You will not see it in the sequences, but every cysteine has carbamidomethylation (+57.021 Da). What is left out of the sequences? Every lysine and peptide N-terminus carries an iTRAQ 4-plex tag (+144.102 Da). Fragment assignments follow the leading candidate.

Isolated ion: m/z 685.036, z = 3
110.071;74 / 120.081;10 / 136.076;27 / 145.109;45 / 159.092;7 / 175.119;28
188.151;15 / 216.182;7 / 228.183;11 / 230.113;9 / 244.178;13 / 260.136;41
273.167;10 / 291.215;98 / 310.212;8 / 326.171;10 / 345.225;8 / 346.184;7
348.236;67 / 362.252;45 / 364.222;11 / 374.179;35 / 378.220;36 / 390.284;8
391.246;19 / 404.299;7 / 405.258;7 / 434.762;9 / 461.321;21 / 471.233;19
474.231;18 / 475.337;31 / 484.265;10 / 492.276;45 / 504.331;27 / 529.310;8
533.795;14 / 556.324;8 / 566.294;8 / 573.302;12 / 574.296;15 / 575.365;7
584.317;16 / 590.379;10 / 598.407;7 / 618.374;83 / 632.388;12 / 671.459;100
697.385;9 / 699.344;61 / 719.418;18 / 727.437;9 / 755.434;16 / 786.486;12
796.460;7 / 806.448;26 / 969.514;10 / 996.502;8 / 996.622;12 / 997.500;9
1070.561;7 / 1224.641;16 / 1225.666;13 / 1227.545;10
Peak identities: y1 (291.22); y2 (348.24); y3 (461.32); y4 (575.37); y5 (632.39); y6 (719.42); y7 (806.45); y8 (969.51); y9 (1070.56); b1 (244.18); b2 (391.25); b3 (504.33); b4 (618.37); b5 (755.43); b5²⁺ (378.22); b6²⁺ (434.76); b7²⁺ (492.28); b8-H2O²⁺ (533.80); a1 (216.18); a4 (590.38); a5 (727.44); immonium H (110.07); immonium F (120.08); immonium Y (136.08); intact tag (145.11)
Assignment: VFINHLDTYSSGNIGK
Probability: 99%
Modifications: only the fixed ones | Elemental formula: C87[13C]6H145N23[15N]2O27 | Calculated mass: 2052.0884 Da | Share of listed intensity explained: 51% | Bond coverage: 15 of 15 | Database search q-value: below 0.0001 | Source protein: Adenylate kinase 7 (Ak7, F8WIC0) | Taxon: Mus musculus | Observed mass: 2052.086 Da | Order taken from the database: none

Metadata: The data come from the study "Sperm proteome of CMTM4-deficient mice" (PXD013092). Sampled organism(s): Mus musculus. The sample: material: sperm; itraq mix: Cmtm4 knockout and wild type. Digested with trypsin. The spectra were recorded on Q Exactive.